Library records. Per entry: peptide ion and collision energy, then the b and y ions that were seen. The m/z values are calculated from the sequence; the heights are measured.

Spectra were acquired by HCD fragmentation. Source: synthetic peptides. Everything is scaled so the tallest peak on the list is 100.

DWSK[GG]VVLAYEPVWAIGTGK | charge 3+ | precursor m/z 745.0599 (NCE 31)
147.113 5 y1
204.134 5 y2
302.114 12 b2
305.182 4 y3
362.203 16 y4
464.766 41 y9++
471.756 4 b7++
475.287 12 y5
507.274 4 b8++
546.325 17 y6
730.352 6 b5
732.404 42 y7
829.420 11 b6
831.472 11 y8
928.525 100 y9
942.504 10 b7
1013.541 29 b8
1057.568 14 y10
1176.605 7 b9
1220.631 10 y11
1291.668 8 y12
1305.647 6 b10
1404.752 4 y13

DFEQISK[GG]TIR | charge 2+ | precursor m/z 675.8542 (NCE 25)
175.119 12 y1
263.103 25 b2
288.203 7 y2
359.714 1 y5++
389.251 14 y3
392.145 22 b3
480.285 8 y7++
520.204 32 b4
544.807 21 y8++
618.341 9 y9++
631.389 15 y4
633.288 20 b5
718.421 100 y5
720.320 3 b6
831.505 56 y6
959.563 40 y7
962.458 3 b7
1063.505 2 b8
1088.606 18 y8
1176.589 3 b9

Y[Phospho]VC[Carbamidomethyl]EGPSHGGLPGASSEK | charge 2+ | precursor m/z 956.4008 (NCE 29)
147.113 5 y1
276.155 4 y2
343.105 4 b2
363.187 11 y3
450.219 17 y4
503.136 12 b3
578.278 8 y6
632.179 3 b4
640.815 23 y14++
675.331 100 y7
689.200 4 b5
705.336 8 y15++
785.352 47 y16++
788.415 3 y8
834.886 3 y17++
845.436 10 y9
902.458 30 y10
1010.344 8 b8
1039.517 8 y11
1067.365 4 b9
1124.387 9 b10
1223.601 15 y13
1237.471 72 b11
1280.623 29 y14
1409.666 4 y15
1462.582 9 b14

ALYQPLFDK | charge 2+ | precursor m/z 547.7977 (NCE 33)
147.113 9 y1
185.128 18 b2
262.140 10 y2
310.176 1 y5++
348.192 5 b3
409.208 21 y3
522.292 7 y4
619.345 100 y5
747.404 5 y6
910.467 23 y7

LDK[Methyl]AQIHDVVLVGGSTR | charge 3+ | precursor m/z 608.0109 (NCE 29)
175.119 2 y1
276.167 1 y2
363.199 2 y3
410.737 14 b7++
420.220 7 y4
468.251 100 b8++
477.242 46 y5
517.785 80 b9++
567.319 67 b10++
570.325 12 b5
576.310 47 y6
623.861 27 b11++
673.396 8 b12++
683.409 12 b6
689.394 46 y7
701.906 3 b13++
726.402 2 y14++
788.462 31 y8
820.468 2 b7
854.971 2 y16++
887.531 10 y9
935.495 2 b8
1002.558 14 y10
1034.563 2 b9
1133.631 2 b10

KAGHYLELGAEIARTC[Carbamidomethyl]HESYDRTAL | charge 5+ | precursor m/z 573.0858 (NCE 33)
132.102 27 y1
197.614 12 b4++
200.139 1 b2
203.139 5 y2
257.161 2 b3
279.145 28 b5++
335.687 38 b6++
369.693 2 y6++
394.220 100 b4
400.208 44 b7++
456.751 14 b8++
460.288 23 y4
485.261 14 b9++
520.780 9 b10++
527.248 5 y13+++
546.259 14 y9++
557.283 47 b5
564.942 18 y14+++
575.315 24 y5
585.301 9 b11++
607.956 15 y15+++
626.275 5 y10++
631.635 15 y16+++
650.643 75 y17+++
670.367 10 b6
676.799 4 y11++
688.337 54 y18+++
731.352 26 y19+++
738.378 33 y6
754.849 6 y12++
769.046 8 y20+++
790.368 39 y13++
799.410 14 b7
823.401 5 y21+++
825.410 75 y7
846.910 29 y14++
885.951 8 b16++
911.431 31 y15++
946.950 12 y16++
954.453 21 y8
975.460 66 y17++
1032.002 15 y18++
1096.524 5 y19++

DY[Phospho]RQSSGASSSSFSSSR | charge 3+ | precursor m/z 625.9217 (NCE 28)
175.119 8 y1
262.151 2 y2
292.145 3 y5++
349.183 17 y3
365.631 4 b5++
436.215 74 y4
437.658 10 b7++
466.209 2 y9++
473.177 31 b8++
515.165 3 b3
516.693 23 b9++
560.209 3 b10++
583.283 82 y5
617.271 2 y13++
643.224 13 b4
670.315 100 y6
730.256 7 b5
757.348 95 y7
759.351 19 y15++
817.288 12 b6
844.380 69 y8
874.309 32 b7
931.412 62 y9
945.346 52 b8
1002.449 7 y10
1032.378 8 b9
1059.470 11 y11
1119.410 3 b10

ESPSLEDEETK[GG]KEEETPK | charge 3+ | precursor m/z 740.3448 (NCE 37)
147.113 16 y1
217.082 12 b2
244.166 100 y2
345.213 20 y3
430.722 2 y7++
474.256 7 y4
551.791 4 y8++
602.314 8 y9++
603.298 11 y5
666.836 4 y10++
731.357 11 y11++
732.341 20 y6
788.870 16 y12++
853.392 19 y13++
860.436 24 y7
909.934 11 y14++
953.450 22 y15++
1001.976 4 y16++
1102.574 8 y8
1203.622 8 y9
1332.664 6 y10
1576.734 3 y12
1705.776 2 y13